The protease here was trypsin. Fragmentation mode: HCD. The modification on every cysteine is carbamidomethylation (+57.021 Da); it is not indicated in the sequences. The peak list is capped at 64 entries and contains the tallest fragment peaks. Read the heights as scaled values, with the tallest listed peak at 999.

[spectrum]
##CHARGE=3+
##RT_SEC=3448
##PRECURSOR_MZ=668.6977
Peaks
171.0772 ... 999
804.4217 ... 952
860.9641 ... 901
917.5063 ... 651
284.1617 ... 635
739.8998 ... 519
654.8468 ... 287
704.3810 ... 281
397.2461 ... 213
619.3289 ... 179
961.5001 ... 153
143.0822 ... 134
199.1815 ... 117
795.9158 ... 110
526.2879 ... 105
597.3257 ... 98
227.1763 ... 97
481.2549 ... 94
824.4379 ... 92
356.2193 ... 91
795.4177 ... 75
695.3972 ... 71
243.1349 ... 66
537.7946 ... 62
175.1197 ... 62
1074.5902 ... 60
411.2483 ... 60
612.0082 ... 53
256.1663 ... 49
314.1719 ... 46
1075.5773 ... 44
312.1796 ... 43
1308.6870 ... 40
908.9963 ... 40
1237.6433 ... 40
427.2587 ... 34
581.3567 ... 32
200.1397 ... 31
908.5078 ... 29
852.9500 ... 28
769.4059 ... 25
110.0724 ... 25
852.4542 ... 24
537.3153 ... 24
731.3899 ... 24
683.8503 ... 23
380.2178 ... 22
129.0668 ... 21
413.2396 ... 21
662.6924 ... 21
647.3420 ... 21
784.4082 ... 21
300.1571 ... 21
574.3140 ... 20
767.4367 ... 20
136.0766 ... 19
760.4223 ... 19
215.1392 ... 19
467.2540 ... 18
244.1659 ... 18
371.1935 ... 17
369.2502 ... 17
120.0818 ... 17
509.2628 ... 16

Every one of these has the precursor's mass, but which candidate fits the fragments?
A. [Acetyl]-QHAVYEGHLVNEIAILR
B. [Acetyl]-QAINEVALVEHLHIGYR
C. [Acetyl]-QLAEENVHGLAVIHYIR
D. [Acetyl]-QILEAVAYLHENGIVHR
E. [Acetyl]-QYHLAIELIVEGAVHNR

Chosen: D ([Acetyl]-QILEAVAYLHENGIVHR).

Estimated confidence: confident
Fragment matches:
- 171.0772: b1
- 804.4217: y14 2+
- 860.9641: y15 2+
- 917.5063: y16 2+
- 284.1617: b2
- 739.8998: y13 2+
- 654.8468: y11 2+
- 704.3810: y12 2+
- 397.2461: b3
- 619.3289: y10 2+
- 961.5001: y8
- 143.0822: a1
- 199.1815: internal-IL-CO
- 795.9158: y14-NH3 2+
- 526.2879: b4
- 597.3257: b5
- 227.1763: internal-IL
- 481.2549: y8 2+
- 824.4379: y7
- 356.2193: internal-ILE
- 795.4177: y14-H2O 2+
- 695.3972: y6
- 243.1349: internal-LE
- 537.7946: y9 2+
- 175.1197: y1
- 1074.5902: y9
- 411.2483: y3
- 612.0082: y16 3+
- 256.1663: a2
- 314.1719: internal-LEA
- 312.1796: y2
- 1308.6870: y11
- 908.9963: y16-NH3 2+
- 1237.6433: y10
- 427.2587: internal-ILEA
- 581.3567: y5
- 908.5078: y16-H2O 2+
- 852.9500: y15-NH3 2+ isotope
- 110.0724: imm H
- 852.4542: y15-NH3 2+
- 731.3899: y13-NH3 2+
- 380.2178: b3-NH3
- 413.2396: internal-LEAV
- 662.6924: p-H2O 3+
- 300.1571: internal-EAV
- 574.3140: y15 3+
- 767.4367: b7
- 136.0766: imm Y
- 215.1392: internal-LE-CO
- 371.1935: internal-EAVA
- 369.2502: a3
- 509.2628: b4-NH3